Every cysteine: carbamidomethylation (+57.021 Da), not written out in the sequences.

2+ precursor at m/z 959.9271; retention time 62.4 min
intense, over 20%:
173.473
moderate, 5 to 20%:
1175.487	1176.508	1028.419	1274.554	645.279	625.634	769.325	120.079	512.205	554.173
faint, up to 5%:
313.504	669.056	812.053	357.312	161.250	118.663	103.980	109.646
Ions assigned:
ion	m/z
F immonium	120.079
b6	645.279
y6	769.325
y8	1028.419
y9	1175.487
y10	1274.554
ID: SLDSNQVFCVCNQGYK
Certainty: 90%
Modified residues: only the fixed ones; Formula: C80H123N23O28S2; Precursor mass error: +2.5 ppm; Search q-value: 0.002; Measured neutral mass: 1917.840 Da

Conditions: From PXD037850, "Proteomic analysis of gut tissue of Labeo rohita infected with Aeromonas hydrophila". In terms of species, the sample is from Labeo rohita. Sample conditions: material: intestine tissue; treatment: vehicle (PBS injection); time: 48 hours post infection. Enzyme: trypsin. The peptide ions were fragmented by HCD; the mass spectrometer was Orbitrap Fusion.